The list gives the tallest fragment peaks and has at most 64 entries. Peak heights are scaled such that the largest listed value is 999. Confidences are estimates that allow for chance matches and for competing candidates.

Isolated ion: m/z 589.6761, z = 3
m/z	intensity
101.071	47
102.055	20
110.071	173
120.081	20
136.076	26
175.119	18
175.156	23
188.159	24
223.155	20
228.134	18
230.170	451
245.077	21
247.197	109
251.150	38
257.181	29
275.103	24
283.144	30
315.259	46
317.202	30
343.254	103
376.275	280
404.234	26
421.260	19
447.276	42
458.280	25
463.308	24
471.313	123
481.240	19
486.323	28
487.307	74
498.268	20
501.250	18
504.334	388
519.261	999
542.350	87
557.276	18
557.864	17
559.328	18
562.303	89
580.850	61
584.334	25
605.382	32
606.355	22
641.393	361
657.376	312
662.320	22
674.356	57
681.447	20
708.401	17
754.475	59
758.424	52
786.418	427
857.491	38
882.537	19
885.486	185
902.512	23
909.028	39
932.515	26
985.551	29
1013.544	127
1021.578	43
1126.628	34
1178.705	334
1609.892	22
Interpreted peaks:
- 376.275: y1
- 504.334: y2
- 641.393: y3
- 754.475: y4
- 882.537: y5
- 343.254: b1
- 471.313: b2
- 542.350: b3
- 657.376: b4
- 786.418: b5
- 885.486: b6
- 1013.544: b7
- 1126.628: b8
- 486.323: y2-H2O
- 487.307: y2-NH3
- 315.259: a1
- 758.424: a5
- 857.491: a6
- 985.551: a7
- 223.155: int(LH-CO)
- 228.134: int(VQ)
- 245.077: int(DE)
- 251.150: int(LH)
- 101.071: imm. Q
- 102.055: imm. E
- 110.071: imm. H
- 230.170: cleaved tag
Candidate peptides:
1. (tmt)-LQADEVQLHQK(tmt) (0.99)
Chemical formula: C72[13C]8H133N19[15N]2O23 | Monoisotopic mass: 1766.0092 Da | Precursor mass error: -1.6 ppm | Backbone bonds with an ion: 10 of 10 | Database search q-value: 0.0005 | Measured neutral mass: 1766.006 Da

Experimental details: The digestion used trypsin. The instrument in this experiment was Orbitrap Fusion Lumos.